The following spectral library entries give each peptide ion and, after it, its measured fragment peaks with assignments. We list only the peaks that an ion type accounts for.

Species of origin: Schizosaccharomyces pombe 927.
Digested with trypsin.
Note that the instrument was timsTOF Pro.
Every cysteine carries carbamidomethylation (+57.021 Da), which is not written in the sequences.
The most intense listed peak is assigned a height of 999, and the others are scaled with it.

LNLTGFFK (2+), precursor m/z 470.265
228.131	41	b2
276.170	42	y2-H2O
294.182	351	y2
419.230	44	internal-LTGF
442.258	76	b4
498.275	670	y4
581.306	60	y5-H2O
599.319	999	y5
694.395	31	y6-H2O
712.405	812	y6
809.420	61	y7-NH3
826.446	764	y7
Estimated confidence: 99%

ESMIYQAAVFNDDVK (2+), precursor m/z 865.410
231.059	75	internal-DD
330.110	708	b3-H2O
348.117	408	b3
433.210	101	a4
443.192	250	b4-H2O
461.206	393	b4
476.236	192	y4
590.277	283	y5
596.278	216	a5
606.268	336	b5-H2O
624.268	220	b5
734.324	244	b6-H2O
735.300	107	b6-NH3
737.345	999	y6
795.365	102	a7
805.355	143	b7-H2O
823.375	340	b7
836.415	441	y7
894.415	183	b8
907.457	490	y8
908.461	552	y8 isotope
978.485	521	y9
993.471	158	b9
1089.531	200	y10-NH3
1106.566	326	y10
Estimated confidence: 99%

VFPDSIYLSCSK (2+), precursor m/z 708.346
470.234	247	y8-H2O 2+
481.201	694	y4
577.268	385	y5-NH3
585.269	500	y10 2+
594.291	599	y5
658.822	162	y11 2+
740.324	191	y6-NH3
757.348	999	y6
870.436	176	y7
957.471	182	y8
1169.546	267	y10
1170.541	317	y10 isotope
Estimated confidence: 99%

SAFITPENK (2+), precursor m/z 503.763
306.142	89	b3
341.146	102	internal-PEN
390.193	219	y3
470.221	213	y4-NH3
487.251	999	y4
520.273	65	b5
570.287	86	y5-H2O
588.300	828	y5
701.380	585	y6
848.459	347	y7
Estimated confidence: 99%